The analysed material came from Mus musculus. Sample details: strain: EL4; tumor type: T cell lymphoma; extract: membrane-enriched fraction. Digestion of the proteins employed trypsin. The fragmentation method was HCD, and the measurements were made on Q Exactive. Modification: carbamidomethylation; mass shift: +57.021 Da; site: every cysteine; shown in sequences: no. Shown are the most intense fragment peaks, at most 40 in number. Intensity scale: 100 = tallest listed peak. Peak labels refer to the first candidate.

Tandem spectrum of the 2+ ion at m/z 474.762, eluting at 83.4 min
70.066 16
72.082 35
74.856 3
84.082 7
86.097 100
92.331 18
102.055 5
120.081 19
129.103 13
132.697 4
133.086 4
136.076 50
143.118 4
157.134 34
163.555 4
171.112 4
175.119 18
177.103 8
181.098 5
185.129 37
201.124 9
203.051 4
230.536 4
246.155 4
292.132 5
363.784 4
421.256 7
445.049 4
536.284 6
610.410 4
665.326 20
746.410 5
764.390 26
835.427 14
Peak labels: 175.12 is y1, 421.26 is y3, 536.28 is y4, 665.33 is y5, 764.39 is y6, 835.43 is y7, 185.13 is b2, 157.13 is a2, 143.12 is int. AV-CO, 171.11 is int. AV, 72.08 is V immonium, 86.10 is L/I immonium, 102.06 is E immonium, 120.08 is F immonium
Likeliest peptide: LAVEDFVR (firm, 99%)
PTMs: none; Formula: C43H69N11O13; Bonds covered: 6 of 7; Protein match: Nucleolar MIF4G domain-containing protein 1 (Nom1, Q3UFM5); Taxon: Mus musculus; Measured neutral mass: 947.509 Da